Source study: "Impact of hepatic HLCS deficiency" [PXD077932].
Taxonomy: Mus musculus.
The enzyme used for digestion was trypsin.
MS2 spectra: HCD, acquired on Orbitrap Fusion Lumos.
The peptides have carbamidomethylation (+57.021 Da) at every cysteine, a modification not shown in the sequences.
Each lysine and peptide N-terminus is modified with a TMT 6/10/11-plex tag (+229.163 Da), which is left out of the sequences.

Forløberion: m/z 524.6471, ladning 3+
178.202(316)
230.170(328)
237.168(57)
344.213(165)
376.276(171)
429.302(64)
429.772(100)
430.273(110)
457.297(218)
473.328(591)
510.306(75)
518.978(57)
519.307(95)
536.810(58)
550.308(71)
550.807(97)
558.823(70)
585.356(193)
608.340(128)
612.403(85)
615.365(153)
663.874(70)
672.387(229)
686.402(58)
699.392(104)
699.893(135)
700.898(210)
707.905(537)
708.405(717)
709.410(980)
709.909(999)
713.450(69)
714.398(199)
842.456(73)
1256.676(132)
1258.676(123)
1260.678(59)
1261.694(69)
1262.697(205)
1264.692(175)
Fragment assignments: y2 = 473.328 | cleaved tag = 230.170 | b2 = 457.297 | b4 = 714.398 | b3 = 585.356 | y1 = 376.276 | b1 = 344.213 | y5^2 M+1 = 430.273 | y5^2 = 429.772 | b7^2 M+1 = 550.807 | y3-17 = 612.403 | b5 = 842.456 | b7^2 = 550.308 | y4-17 = 713.450 | a2 = 429.302 | a4 = 686.402 | y2^2 = 237.168
Candidate sequences:
- NLQEQTRPK, 0.99
PTMs: only the fixed ones; Elemental formula: C62[13C]8H120N18[15N]2O20; Monoisotopic mass: 1570.9197 Da; Mass error: -0.1 ppm; Intensity explained: 32%; Bonds covered: 7 of 8; Protein match: Intracellular hyaluronan-binding protein 4 (Habp4, Q9JKS5); Residues: 296-304; Precursor neutral mass: 1570.919 Da